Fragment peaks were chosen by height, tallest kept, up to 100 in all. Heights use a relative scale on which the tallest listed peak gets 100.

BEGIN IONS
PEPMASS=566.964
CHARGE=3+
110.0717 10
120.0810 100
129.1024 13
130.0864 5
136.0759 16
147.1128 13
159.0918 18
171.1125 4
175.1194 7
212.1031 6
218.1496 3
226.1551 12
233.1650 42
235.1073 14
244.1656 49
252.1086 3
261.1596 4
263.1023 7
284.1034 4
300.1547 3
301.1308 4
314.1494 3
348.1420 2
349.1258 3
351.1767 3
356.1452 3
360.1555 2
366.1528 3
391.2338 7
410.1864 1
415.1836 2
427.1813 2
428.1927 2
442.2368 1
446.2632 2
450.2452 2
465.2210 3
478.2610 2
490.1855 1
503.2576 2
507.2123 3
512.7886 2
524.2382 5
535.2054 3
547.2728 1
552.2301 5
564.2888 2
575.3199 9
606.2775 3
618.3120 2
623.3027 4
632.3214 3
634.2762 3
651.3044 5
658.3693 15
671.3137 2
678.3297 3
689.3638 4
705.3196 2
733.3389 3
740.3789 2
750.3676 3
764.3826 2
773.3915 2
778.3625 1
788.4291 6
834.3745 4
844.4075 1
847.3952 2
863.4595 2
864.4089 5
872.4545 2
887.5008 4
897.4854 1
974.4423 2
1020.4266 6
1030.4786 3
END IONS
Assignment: FLWNNHVVNPSFPK
Confidence: 0.99
Other contenders: nothing close
Chemical formula: C82H115N21O19 | Calculated mass: 1697.8678 Da | Matched intensity: 68% | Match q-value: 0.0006 | Source protein: Inactive pancreatic lipase-related protein 1 (Pnliprp1, Q5BKQ4) | Neutral mass: 1697.870 Da | Residues whose order the peaks leave open: F1-L2, W3-N5
Fragment annotation: 110.0717 (imm H), 120.0810 (imm F), 129.1024 (y1-18), 130.0864 (y1-17), 147.1128 (y1), 159.0918 (imm W), 212.1031 (internal-NP), 226.1551 (y2-18), 233.1650 (a2), 235.1073 (internal-SF), 244.1656 (y2), 252.1086 (internal-NH), 261.1596 (b2), 301.1308 (internal-WN), 351.1767 (internal-NHV), 366.1528 (internal-NNH), 391.2338 (y3), 450.2452 (internal-NHVV), 465.2210 (internal-NNHV), 478.2610 (y4), 512.7886 (y9^2), 552.2301 (internal-WNNH), 575.3199 (y5), 618.3120 (y11-17^2), 689.3638 (y6), 788.4291 (y7), 887.5008 (y8)

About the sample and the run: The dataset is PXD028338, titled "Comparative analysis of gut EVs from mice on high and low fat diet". The sample material stems from Mus musculus. Sample details: material: small intestine-derived extracellular vesicles; treatment: high-fat diet; extract: ultracentrifugation and sucrose cushion EV pellet. Digested with trypsin. Instrument | Q Exactive HF.